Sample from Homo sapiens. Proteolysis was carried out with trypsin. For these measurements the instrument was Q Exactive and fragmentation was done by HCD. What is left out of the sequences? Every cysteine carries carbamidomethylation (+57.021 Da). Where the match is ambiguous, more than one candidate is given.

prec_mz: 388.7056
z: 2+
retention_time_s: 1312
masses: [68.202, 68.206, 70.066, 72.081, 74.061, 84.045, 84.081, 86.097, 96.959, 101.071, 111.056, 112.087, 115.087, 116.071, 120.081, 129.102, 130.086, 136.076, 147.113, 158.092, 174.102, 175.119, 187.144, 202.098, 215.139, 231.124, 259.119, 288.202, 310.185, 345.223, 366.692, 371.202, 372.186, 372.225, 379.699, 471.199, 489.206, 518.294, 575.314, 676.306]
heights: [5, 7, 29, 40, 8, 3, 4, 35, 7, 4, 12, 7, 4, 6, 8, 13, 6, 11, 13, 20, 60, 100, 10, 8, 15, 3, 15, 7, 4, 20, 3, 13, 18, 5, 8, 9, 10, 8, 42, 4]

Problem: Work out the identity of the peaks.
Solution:
175.119 → y(1) +R
288.202 → y(2) +I
345.223 → y(3) +G
84.045 → b(1) +(+26)-G
489.206 → b(6)
158.092 → y(1)-NH3
471.199 → b(6)-H2O
379.699 → prec-H2O(2+)
86.097 → Imm-L/I
112.087 → Imm-R-NH3
120.081 → Imm-F

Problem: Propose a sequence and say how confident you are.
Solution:
* (+26)-GGFGSGIR 0.85

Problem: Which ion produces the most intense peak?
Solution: m/z 175.119 is assigned as y(1), that is, the last residue (R), charge 1+.

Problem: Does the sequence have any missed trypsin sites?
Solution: No.

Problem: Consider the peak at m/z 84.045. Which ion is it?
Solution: The peak at m/z 84.045 belongs to b(1), i.e. the first residue (G), charge 1+.